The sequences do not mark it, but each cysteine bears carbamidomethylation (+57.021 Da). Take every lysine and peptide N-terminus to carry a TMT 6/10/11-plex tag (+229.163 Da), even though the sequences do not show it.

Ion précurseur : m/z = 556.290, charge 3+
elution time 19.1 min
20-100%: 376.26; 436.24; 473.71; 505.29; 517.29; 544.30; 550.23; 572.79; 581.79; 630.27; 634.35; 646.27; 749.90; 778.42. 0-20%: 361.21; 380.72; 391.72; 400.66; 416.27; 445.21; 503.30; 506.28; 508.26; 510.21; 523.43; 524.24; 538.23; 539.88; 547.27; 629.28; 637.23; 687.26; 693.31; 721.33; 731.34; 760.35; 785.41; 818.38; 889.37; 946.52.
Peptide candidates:
  DDAVTSAGSEEK, 99%
Intensity explained: 77% | Cleavages seen: 8 of 11 | Order not shown by the fragments: D1-V4
Assigned peaks:
m/z 505.29: y2
m/z 572.79: b10-H2O 2+
m/z 376.26: y1
m/z 550.23: p-H2O 3+
m/z 473.71: b8 2+
m/z 436.24: b7-H2O 2+
m/z 646.27: b11 2+
m/z 517.29: b9 2+
m/z 630.27: b4
m/z 581.79: b10 2+
m/z 778.42: y5
m/z 634.35: y3
m/z 508.26: b9-H2O 2+
m/z 889.37: b7
m/z 445.21: b7 2+
m/z 946.52: b8
m/z 637.23: b11-H2O 2+
m/z 731.34: b5
m/z 400.66: b6-H2O 2+
m/z 760.35: y5-H2O
m/z 503.30: a3
m/z 506.28: y2 M+1
m/z 721.33: y4
m/z 818.38: b6
m/z 361.21: y4 2+
m/z 510.21: y8-H2O 2+

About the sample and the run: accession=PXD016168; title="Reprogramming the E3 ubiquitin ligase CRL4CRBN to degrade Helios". Sampled organism(s): Homo sapiens. Experimental condition: run type: fraction series; strain: Jurkat; material: cells; health: T-cell acute lymphoblastic leukemia cell line; time: 4 hours; tmt channels: vehicle (DMSO) x3, ALV1 1 µM, ALV2 1 µM; fraction: 1. Protein cleavage by trypsin. Instrument: Orbitrap Fusion Lumos; fragmentation: CID. Fragment tolerance: 0.5 m/z.